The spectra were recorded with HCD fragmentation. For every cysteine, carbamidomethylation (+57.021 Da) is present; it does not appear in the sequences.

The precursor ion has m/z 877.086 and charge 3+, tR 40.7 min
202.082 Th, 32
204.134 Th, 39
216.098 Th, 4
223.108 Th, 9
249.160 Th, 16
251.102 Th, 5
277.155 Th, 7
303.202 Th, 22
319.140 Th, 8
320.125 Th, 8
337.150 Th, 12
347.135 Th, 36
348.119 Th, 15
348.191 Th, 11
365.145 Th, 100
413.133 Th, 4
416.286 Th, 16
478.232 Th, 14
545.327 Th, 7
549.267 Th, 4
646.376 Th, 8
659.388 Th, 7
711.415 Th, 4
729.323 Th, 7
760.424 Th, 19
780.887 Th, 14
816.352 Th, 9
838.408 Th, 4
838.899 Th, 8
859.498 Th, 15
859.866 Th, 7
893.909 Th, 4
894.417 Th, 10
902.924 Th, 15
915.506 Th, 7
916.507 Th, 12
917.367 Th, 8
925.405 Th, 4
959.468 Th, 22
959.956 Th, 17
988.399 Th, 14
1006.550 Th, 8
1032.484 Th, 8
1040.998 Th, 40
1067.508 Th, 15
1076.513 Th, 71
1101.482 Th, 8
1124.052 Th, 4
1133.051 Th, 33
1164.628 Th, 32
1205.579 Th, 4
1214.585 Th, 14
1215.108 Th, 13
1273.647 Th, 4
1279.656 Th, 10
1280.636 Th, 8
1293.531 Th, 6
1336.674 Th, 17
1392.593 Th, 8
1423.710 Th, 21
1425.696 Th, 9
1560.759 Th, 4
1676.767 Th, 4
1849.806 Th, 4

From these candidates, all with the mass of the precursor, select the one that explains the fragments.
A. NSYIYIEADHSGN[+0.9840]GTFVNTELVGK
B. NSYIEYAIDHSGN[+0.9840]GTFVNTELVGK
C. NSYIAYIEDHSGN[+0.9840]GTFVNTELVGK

Best fit: C

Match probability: 0.99
Labelled peaks: y2 (204.134), y3 (303.202), y4 (416.286), y5 (545.327), y6 (646.376), y7 (760.424), y8 (859.498), y9 (1006.550), y11 (1164.628), y12 (1279.656), y13 (1336.674), y14 (1423.710), y15 (1560.759), y15++ (780.887), y16++ (838.408), y17++ (902.924), y18++ (959.468), y19++ (1040.998), y20++ (1076.513), y21++ (1133.051), y22++ (1214.585), b2 (202.082), b3 (365.145), b4 (478.232), b5 (549.267), y17-H2O++ (893.909), y17-NH3++ (894.417), y19-NH3++ (1032.484), y20-H2O++ (1067.508), y21-H2O++ (1124.052), y22-H2O++ (1205.579), b3-H2O (347.135), b3-NH3 (348.119), a3 (337.150), int(NT) (216.098), int(SY-CO) (223.108), int(YI-CO) (249.160), int(SY) (251.102), int(YI) (277.155), int(YIA) (348.191)